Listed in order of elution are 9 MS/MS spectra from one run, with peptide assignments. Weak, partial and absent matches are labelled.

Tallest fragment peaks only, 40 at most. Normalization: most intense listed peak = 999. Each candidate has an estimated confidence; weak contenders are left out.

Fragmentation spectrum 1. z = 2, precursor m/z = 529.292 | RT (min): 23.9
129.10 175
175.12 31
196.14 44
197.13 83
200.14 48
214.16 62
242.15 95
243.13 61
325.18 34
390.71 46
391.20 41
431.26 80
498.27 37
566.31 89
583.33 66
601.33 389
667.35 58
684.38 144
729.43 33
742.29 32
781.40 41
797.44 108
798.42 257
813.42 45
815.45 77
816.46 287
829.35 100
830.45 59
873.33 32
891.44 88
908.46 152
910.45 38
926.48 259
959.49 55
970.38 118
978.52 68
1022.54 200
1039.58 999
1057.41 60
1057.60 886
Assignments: b(8) = 926.48, b(7) = 798.42, b(6) = 684.38, y(2)-H2O = 242.15, b(5)-NH3 = 566.31, b(5) = 583.33, y(2)-NH3 = 243.13, y(7) = 830.45, b(6)-NH3 = 667.35, a(2) = 200.14, b(7)-H2O++ = 390.71, y(7)-NH3 = 813.42, b(7)-NH3++ = 391.20, b(7)-NH3 = 781.40
Potential peptides:
1) QVRQATNQI	98%
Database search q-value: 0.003
Residues whose order the peaks leave open: Q1-V2, R3-A5

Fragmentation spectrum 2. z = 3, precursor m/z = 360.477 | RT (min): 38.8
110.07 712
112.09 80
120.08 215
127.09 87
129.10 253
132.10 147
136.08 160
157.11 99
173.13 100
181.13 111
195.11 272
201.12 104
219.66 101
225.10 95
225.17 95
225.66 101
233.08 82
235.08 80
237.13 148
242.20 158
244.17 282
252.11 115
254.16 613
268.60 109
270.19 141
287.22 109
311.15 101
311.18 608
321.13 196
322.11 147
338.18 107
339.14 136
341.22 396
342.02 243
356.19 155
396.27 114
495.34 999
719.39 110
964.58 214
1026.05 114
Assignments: no assignments
Potential peptides: unidentified

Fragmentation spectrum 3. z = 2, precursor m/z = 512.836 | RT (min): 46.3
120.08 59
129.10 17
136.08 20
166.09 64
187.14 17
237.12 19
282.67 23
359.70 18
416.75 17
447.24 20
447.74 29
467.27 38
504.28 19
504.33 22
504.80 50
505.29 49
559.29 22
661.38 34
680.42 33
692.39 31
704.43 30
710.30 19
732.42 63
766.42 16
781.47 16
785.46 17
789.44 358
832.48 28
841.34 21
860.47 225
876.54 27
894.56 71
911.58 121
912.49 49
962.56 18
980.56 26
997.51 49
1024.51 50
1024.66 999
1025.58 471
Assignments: no assignments
Potential peptides: unidentified

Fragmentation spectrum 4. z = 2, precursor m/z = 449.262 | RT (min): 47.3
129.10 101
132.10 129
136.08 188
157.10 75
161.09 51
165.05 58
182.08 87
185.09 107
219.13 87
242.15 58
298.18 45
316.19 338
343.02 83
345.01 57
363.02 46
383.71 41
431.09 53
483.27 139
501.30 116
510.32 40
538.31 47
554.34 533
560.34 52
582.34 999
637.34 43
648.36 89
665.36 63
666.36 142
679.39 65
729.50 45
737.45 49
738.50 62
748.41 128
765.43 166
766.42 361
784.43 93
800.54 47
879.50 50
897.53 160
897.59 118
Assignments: b(5) = 582.34, a(5) = 554.34, b(7) = 766.42, y(3) = 316.19, b(4) = 483.27, y(1) = 132.10, b(7)-H2O = 748.41, PS internal = 185.09, y(2) = 219.13, PS-CO internal = 157.10, b(6) = 679.39, y(3)-H2O = 298.18, b(7)++ = 383.71
Potential peptides:
1) TPRQVPSL	80%

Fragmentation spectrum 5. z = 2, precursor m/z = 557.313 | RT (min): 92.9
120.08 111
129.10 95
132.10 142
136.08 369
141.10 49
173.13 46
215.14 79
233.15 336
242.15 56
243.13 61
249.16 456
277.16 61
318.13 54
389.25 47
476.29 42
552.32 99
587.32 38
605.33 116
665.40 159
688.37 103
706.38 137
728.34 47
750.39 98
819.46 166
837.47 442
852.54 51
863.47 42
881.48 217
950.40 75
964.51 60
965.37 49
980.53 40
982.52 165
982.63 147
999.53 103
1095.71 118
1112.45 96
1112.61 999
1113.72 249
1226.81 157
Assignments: a(2) = 249.16, y(7) = 837.47, immonium Y = 136.08, y(2) = 233.15, b(7) = 881.48, y(7)-H2O = 819.46, b(8) = 982.52, b(5) = 665.40, y(1) = 132.10, immonium F = 120.08, b(4) = 552.32, y(2)-H2O = 215.14, b(2) = 277.16, b(8)-H2O = 964.51, SET internal = 318.13, IKF internal = 389.25, KFIS internal = 476.29, b(7)-H2O = 863.47
Potential peptides:
1) YIKFISETL	95%
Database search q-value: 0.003
Residues whose order the peaks leave open: Y1-I2, K3-F4, S6-E7

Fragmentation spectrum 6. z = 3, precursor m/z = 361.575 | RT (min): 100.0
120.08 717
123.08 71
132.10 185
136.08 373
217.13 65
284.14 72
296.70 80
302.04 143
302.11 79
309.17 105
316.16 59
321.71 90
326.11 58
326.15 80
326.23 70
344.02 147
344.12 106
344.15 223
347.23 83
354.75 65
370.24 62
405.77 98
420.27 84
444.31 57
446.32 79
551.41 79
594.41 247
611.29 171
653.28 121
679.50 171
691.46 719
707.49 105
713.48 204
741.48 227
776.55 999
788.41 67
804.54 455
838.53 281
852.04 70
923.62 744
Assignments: PKLRVP internal = 691.46, immonium F = 120.08, b(7) = 838.53, PKLRV internal = 594.41, b(6) = 741.48, a(6) = 713.48, y(1) = 132.10, b(5)++ = 321.71, y(6)-NH3++ = 347.23, a(2) = 217.13
Potential peptides:
1) FPKLRVPIL	75%

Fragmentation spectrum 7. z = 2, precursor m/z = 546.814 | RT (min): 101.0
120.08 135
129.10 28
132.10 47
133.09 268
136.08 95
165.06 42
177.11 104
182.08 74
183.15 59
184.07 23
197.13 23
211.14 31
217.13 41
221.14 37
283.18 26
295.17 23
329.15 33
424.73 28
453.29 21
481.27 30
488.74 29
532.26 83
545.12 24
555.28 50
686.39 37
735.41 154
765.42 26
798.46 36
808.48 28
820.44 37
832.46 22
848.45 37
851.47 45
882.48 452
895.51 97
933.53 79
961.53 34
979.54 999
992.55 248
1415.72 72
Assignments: y(8) = 979.54, y(7) = 882.48, y(6) = 735.41, immonium F = 120.08, immonium Y = 136.08, a(8) = 933.53, a(2) = 183.15, y(1) = 132.10, b(7) = 798.46, b(8) = 961.53, b(2) = 211.14, b(8)++ = 481.27, y(2) = 295.17
Potential peptides:
1) LPFGRLNYL	90%
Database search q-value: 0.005
Residues whose order the peaks leave open: G4-N7

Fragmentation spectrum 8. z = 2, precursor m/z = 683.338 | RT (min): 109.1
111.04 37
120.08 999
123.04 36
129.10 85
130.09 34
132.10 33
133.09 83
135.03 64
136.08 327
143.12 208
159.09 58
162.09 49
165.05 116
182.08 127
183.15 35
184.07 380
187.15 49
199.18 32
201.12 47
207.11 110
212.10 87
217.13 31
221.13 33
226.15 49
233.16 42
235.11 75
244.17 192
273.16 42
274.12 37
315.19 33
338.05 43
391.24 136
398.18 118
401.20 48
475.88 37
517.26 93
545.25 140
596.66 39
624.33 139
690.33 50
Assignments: no assignments
Potential peptides: none found

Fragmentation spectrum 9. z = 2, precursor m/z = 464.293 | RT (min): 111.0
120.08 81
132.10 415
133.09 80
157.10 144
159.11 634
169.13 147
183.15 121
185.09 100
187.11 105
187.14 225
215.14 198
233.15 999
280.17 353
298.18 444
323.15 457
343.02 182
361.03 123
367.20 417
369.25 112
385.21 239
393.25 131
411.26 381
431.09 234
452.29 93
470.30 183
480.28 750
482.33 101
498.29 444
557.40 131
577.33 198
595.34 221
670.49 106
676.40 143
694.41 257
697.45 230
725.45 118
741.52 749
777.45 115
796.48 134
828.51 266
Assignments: y(1) = 132.10, y(7) = 828.51, a(6) = 697.45, b(2) = 157.10, b(7) = 796.48, b(6) = 725.45
Potential peptides:
1) VGWRLIAL	60%

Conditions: The origin of the sample is Homo sapiens. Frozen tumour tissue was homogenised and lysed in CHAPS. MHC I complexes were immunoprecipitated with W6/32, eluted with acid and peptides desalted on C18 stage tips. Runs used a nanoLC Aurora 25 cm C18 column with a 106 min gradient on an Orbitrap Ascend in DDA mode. Sample details: material: primary tumor tissue (colon); clinical group: colorectal adenocarcinoma; extract: HLA class I peptides (W6/32 immunoprecipitation). No protease was used to prepare these peptides. Spectra were acquired on Orbitrap Ascend.